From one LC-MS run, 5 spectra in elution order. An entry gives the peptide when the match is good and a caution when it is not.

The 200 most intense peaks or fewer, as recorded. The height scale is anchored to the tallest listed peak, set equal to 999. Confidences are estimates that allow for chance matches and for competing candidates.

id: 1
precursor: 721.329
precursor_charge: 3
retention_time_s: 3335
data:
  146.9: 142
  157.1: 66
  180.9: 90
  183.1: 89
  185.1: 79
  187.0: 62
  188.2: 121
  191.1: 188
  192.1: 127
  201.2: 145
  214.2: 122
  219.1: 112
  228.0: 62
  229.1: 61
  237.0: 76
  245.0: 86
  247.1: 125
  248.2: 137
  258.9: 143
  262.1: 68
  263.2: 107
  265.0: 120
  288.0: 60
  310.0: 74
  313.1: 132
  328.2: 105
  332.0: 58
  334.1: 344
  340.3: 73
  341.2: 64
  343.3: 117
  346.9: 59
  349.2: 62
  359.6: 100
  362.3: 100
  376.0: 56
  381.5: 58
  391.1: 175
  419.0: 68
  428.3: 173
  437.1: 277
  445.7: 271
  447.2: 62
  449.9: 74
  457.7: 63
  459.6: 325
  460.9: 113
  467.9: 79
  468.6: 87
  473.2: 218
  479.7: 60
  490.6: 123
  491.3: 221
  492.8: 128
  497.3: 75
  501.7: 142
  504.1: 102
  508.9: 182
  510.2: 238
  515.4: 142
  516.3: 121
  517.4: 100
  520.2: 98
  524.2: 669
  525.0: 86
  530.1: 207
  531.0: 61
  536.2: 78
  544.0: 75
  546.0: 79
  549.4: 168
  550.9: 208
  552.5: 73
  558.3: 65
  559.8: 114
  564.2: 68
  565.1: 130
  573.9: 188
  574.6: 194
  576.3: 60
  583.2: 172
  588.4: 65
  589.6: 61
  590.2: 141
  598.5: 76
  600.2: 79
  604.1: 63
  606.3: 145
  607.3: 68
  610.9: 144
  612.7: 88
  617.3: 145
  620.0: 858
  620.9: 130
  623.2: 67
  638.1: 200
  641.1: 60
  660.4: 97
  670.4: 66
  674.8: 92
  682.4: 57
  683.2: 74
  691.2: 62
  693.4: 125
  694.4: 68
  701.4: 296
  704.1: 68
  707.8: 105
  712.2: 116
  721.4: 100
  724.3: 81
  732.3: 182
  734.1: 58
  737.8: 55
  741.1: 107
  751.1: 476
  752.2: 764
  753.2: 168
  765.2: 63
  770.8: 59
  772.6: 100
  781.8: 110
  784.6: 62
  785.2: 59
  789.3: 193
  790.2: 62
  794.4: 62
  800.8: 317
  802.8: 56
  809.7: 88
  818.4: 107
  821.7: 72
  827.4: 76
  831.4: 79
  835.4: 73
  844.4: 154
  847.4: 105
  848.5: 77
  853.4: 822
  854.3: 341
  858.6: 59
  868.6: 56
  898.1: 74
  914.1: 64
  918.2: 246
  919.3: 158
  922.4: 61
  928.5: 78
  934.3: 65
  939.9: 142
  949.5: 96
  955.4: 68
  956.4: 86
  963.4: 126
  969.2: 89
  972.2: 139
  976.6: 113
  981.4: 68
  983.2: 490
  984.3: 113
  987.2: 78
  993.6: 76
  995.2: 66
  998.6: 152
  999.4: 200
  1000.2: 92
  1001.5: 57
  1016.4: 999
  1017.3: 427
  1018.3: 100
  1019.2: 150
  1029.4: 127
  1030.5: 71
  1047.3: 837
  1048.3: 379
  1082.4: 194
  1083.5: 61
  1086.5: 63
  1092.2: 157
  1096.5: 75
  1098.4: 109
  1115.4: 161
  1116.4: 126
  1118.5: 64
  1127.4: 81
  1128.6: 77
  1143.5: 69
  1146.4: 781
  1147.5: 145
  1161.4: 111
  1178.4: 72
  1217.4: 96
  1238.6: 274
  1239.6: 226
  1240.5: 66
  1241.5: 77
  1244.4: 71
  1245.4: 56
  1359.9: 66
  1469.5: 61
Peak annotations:
1016.4: y8
1047.3: b9
853.4: y7
1146.4: b10
752.2: y6
524.2: b9^2
1017.3: y8 isotope
1048.3: b9 isotope
854.3: y7 isotope
459.6: b8^2
918.2: b8
491.3: y4
473.2: y4-H2O
999.4: y8-NH3 or b17-H2O^2
638.1: y5
789.3: b7
573.9: b10^2
732.3: b6
753.2: y6 isotope
1115.4: y9
919.3: b8 isotope
1147.5: b10 isotope
617.3: b5
146.9: y1
248.2: y2
313.1: a3
1116.4: y9 isotope
362.3: y3
185.1: b2
600.2: b5-NH3
1244.4: y10
157.1: a2
558.3: y9^2
790.2: b7 isotope
1245.4: y10 isotope
Leading candidate: ALRM[Oxidation]EN[Deamidated]GEEVYTNFENTK (98%)
Chemical formula: C91H140N24O35S | Calculated mass: 2160.9634 Da | Residues whose order the peaks leave open: A1-L2, R3-E5

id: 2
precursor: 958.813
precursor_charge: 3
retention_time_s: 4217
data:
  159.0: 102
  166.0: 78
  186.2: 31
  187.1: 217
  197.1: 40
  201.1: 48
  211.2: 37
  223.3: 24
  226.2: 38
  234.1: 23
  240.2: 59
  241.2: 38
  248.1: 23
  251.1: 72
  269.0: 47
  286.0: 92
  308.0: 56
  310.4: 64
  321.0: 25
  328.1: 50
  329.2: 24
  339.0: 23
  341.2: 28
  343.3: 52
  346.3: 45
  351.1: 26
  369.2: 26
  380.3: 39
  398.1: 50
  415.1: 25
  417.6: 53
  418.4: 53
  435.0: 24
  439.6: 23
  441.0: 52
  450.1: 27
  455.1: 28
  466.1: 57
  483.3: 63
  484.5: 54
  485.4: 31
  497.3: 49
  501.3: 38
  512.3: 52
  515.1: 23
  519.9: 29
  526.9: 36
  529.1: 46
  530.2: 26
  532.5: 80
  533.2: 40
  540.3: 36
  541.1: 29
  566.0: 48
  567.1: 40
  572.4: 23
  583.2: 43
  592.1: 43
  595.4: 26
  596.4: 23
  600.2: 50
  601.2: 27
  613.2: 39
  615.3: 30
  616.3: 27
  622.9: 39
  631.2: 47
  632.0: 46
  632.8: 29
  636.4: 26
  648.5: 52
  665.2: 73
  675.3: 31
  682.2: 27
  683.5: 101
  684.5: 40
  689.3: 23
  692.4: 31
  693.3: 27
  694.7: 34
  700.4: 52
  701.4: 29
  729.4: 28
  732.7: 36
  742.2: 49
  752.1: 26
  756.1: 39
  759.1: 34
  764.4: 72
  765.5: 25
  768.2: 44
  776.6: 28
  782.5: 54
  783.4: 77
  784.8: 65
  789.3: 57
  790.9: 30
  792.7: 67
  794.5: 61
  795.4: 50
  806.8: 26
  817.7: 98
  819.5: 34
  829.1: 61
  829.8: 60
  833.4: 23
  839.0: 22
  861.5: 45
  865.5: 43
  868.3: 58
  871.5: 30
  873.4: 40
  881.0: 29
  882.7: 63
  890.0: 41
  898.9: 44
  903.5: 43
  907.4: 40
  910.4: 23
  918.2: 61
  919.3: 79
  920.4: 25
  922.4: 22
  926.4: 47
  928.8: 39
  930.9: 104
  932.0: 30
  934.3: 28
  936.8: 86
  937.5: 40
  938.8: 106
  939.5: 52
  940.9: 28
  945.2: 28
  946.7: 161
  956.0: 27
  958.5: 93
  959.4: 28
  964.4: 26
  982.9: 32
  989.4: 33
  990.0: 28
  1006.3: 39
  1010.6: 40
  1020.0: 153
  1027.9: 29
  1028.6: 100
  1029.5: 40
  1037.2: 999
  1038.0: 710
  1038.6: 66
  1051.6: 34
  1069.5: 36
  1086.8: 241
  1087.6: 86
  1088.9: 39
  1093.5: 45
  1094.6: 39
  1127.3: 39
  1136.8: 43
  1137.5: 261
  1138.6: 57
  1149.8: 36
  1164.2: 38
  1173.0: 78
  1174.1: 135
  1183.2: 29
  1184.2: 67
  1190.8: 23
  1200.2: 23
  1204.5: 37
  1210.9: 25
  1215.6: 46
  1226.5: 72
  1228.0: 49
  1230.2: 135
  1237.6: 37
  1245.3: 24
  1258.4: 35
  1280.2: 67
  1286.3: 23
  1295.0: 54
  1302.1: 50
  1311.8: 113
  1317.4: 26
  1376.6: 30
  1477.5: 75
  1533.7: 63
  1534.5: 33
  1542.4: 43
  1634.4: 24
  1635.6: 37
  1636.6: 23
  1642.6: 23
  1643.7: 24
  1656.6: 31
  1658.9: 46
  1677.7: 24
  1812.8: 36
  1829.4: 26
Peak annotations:
1037.2: y19^2
1137.5: y21^2
1086.8: y20^2
187.1: b2
938.8: y17^2
159.0: a2
683.5: b7-H2O
817.7: y15^2
286.0: b3
532.5: y5
1533.7: y14
600.2: b6
684.5: b7-H2O isotope
907.4: y8
1204.5: y10
415.1: b4
Leading candidate: SVVENATVPVIETGTGNC[Carbamidomethyl]HLYVDAQAK picked at isotope +2 (90%); or SVVENATVPVIETGTGN[Deamidated]C[Carbamidomethyl]HLYVDAQAK picked at isotope +1 (10%)
The 1 Da shift has two readings: isotope or deamidation.
Chemical formula: C123H198N34O43S | Calculated mass: 2871.4073 Da | Residues whose order the peaks leave open: S1-V2, N5-A6, P9-V10, I11-E12, G14-N17, C18-H19, L20-V22, D23-K27

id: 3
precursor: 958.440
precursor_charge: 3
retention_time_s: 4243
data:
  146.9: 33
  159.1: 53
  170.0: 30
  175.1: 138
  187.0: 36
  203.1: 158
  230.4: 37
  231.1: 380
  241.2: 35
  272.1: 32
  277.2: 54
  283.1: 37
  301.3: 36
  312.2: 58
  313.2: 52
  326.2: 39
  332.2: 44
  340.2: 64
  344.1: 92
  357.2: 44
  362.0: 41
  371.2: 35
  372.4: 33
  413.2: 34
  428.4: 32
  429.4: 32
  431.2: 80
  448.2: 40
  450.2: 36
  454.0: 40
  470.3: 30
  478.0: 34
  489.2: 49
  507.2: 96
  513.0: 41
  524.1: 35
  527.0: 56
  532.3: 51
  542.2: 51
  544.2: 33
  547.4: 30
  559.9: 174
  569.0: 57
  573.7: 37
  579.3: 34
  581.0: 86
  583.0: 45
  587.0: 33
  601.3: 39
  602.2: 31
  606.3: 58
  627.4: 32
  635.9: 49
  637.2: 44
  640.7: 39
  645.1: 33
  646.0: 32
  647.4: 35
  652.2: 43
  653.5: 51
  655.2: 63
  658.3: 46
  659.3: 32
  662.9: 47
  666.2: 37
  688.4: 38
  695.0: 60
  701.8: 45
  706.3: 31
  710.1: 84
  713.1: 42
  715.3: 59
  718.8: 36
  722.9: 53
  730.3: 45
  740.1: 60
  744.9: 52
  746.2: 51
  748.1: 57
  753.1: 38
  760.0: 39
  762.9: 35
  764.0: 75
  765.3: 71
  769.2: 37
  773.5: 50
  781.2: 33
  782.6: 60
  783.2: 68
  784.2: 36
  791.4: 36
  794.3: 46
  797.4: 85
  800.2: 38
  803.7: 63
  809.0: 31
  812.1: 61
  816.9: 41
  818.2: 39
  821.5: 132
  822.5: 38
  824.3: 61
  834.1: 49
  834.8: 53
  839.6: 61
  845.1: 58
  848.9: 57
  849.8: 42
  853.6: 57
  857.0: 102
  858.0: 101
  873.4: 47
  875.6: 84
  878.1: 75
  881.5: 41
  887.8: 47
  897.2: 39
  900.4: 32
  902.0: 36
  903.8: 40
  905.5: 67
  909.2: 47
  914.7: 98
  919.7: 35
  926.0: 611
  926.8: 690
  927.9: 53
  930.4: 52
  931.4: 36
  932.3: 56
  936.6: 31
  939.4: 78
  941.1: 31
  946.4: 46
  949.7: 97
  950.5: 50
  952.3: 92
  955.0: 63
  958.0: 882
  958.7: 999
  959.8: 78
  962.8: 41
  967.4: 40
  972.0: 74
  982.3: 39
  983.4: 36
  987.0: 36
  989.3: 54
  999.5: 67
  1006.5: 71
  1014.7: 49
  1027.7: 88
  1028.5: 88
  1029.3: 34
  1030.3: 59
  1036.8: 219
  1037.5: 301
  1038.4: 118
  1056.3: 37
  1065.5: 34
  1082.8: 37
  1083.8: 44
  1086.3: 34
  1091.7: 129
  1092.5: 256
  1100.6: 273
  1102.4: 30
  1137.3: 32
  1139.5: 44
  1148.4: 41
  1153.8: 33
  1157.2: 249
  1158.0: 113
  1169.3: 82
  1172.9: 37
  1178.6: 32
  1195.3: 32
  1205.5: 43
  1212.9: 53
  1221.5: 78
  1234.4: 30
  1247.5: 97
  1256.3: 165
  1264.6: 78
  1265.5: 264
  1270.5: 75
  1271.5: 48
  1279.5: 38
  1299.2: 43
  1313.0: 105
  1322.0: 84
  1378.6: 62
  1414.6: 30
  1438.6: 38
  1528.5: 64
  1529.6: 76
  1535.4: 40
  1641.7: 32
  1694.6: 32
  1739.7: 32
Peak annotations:
231.1: b2
1100.6: y19^2
1265.5: y22^2
1157.2: y20^2
1036.8: y18^2
203.1: a2
821.5: y14^2
857.0: y15^2
914.7: y16^2
507.2: y5
952.3: precursor-H2O^3
344.1: b3
1028.5: b9-NH3
1322.0: y23^2
431.2: b4
1221.5: y21^2
1529.6: y13 isotope
972.0: y17^2
999.5: y9
1528.5: y13
655.2: b6-H2O
606.3: y6
569.0: y10^2
930.4: b8
450.2: y4
931.4: b8 isotope
1029.3: b9-NH3 isotope
1641.7: y14
Leading candidate: TEISELQEDDALTQYHTEYVGDSTK picked at isotope +1 (98%)
Chemical formula: C122H186N30O50 | Calculated mass: 2871.2934 Da | Residues whose order the peaks leave open: T1-E2, T13-Y15, T17-Y19, D22-K25

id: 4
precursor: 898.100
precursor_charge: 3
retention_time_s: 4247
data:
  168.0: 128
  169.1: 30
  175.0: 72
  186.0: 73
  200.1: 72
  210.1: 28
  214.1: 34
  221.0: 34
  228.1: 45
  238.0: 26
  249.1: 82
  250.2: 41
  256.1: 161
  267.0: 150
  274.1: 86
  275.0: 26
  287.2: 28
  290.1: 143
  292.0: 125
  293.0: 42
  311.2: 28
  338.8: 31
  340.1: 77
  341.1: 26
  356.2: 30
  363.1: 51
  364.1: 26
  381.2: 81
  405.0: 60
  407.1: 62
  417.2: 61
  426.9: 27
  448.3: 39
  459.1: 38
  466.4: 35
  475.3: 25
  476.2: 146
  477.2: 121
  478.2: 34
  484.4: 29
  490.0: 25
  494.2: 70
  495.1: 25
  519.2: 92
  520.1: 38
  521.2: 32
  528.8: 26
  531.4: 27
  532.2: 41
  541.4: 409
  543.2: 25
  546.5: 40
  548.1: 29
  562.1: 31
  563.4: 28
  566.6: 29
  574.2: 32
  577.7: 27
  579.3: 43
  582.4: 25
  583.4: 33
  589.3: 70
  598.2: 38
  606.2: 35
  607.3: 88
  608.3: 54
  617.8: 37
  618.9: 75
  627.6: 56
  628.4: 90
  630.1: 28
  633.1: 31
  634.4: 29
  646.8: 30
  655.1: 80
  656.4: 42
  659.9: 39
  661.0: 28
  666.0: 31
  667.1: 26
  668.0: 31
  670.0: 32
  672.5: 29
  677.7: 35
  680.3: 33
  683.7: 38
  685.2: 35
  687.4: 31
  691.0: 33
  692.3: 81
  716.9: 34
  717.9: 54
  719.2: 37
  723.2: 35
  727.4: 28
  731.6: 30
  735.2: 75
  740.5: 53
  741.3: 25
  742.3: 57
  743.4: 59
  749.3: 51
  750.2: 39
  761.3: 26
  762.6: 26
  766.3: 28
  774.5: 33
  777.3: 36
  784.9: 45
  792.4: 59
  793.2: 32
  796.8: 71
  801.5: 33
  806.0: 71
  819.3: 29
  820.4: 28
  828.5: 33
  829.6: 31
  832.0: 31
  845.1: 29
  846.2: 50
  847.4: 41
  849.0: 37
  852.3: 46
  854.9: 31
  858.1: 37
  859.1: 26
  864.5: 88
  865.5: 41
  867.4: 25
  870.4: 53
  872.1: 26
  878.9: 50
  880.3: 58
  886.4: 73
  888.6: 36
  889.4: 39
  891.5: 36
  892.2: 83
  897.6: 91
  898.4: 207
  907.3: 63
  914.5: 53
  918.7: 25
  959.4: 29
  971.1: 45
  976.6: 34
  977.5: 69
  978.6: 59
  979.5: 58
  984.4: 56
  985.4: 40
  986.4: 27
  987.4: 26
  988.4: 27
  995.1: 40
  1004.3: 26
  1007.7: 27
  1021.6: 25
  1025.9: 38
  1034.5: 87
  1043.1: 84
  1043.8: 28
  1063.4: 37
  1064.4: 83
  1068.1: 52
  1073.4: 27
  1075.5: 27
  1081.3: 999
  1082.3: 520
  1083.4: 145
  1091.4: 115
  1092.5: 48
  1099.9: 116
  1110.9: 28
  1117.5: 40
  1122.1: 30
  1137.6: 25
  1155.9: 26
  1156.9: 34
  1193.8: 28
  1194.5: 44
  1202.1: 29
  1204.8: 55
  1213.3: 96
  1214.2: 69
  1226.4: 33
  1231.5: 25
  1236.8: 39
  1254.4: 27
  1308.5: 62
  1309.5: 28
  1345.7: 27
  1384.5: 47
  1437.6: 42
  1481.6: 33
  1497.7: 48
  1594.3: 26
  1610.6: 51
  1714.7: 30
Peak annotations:
1081.3: y9
1082.3: y9 isotope
541.4: y9^2
267.0: b2
476.2: b4-H2O
290.1: y2
1099.9: y18^2
1091.4: b9
1213.3: y20^2
607.3: b5
864.5: b7
1043.1: y17^2
1064.4: y9-NH3
249.1: b2-H2O
381.2: b3
692.3: b11^2
655.1: y11^2 or y5
175.0: y1
494.2: b4
977.5: b8
742.3: y6
984.4: y8
870.4: y7
1092.5: b9 isotope
1497.7: b12
1194.5: y10
1437.6: y12
865.5: b7 isotope
985.4: y8 isotope
1714.7: y14
495.1: b4 isotope
Leading candidate: EHNLLQELNYENIPNQSHLDDR picked at isotope +1 (99%)
Chemical formula: C114H175N35O41 | Calculated mass: 2690.2685 Da | Residues whose order the peaks leave open: E1-H2, Q6-E7, S17-D20

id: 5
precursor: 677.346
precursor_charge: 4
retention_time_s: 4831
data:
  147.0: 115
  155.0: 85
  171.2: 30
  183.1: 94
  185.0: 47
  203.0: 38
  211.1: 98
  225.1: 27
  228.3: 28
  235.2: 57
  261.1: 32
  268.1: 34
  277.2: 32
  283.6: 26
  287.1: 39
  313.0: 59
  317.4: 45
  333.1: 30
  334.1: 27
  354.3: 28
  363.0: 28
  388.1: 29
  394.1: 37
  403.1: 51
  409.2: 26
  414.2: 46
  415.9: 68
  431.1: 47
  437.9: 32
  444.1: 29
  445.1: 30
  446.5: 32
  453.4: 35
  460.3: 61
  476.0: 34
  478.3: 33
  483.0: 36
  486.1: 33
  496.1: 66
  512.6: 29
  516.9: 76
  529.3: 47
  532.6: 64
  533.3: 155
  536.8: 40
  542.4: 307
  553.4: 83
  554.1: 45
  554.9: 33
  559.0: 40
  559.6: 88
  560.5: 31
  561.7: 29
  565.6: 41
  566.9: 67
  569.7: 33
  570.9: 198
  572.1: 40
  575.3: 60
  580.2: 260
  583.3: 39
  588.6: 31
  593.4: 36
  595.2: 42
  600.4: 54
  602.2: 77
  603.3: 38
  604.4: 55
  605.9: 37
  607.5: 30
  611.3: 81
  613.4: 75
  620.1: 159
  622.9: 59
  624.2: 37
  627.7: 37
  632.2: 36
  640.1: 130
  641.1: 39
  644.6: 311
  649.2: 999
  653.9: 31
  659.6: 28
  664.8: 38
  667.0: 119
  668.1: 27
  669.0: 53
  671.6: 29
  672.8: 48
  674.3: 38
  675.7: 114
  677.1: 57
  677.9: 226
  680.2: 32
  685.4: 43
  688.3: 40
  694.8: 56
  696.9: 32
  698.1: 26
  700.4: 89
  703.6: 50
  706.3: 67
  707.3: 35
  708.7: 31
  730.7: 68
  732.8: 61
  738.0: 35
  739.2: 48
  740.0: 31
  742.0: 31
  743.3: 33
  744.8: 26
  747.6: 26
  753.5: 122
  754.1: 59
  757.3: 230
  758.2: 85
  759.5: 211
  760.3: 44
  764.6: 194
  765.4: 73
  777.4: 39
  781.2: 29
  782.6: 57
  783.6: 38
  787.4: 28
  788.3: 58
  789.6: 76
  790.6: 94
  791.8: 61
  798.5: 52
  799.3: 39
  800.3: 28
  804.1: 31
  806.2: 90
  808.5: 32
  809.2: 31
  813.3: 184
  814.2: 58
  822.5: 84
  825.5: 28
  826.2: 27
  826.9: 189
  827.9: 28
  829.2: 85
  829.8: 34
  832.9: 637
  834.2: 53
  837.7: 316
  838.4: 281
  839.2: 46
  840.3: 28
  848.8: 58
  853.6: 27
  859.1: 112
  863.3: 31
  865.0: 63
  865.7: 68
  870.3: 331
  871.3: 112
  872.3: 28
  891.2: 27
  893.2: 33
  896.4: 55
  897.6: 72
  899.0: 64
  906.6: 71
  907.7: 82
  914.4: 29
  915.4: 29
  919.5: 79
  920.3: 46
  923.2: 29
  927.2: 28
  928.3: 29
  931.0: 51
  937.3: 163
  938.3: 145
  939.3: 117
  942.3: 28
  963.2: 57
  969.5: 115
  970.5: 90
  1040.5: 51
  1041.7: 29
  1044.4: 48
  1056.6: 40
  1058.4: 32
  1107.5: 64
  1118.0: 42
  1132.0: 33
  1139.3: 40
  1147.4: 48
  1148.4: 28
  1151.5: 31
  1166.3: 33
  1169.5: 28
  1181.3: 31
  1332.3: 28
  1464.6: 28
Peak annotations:
832.9: y22^3
870.3: y8
837.7: y15^2
580.2: b15^3
757.3: y7
759.5: y20^3
147.0: y1
969.5: y9
871.3: y8 isotope
211.1: b2
183.1: a2
970.5: y9 isotope
700.4: y6
758.2: y7 isotope
553.4: y5
611.3: y11^2
496.1: y4
431.1: b4
268.1: b3
333.1: y3
1464.6: y13
Leading candidate: LPGYSTYLHPIDQN[Deamidated]HVLGFGYSVK (80%); or LPGYSTYLHPIDQ[Deamidated]NHVLGFGYSVK (5%); or something unlisted (15%)
The site of the modification is ambiguous.

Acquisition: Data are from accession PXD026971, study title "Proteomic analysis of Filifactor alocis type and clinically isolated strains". Organism: Filifactor alocis. The study compares the whole proteomes of a Filifactor alocis reference strain and nine clinical oral isolates by label-free quantification, in triplicate cultures per strain. Strains carrying the RTX toxin gene ftxA are compared with strains lacking it. Conditions of this sample: material: cells; medium: fastidious anaerobe agar; time: 3 days; extract: tryptic digest (PreOmics iST). Cleaved with trypsin. Run on Orbitrap Fusion, fragmented with HCD. Fragment masses are of low resolution, good to about 0.5 m/z.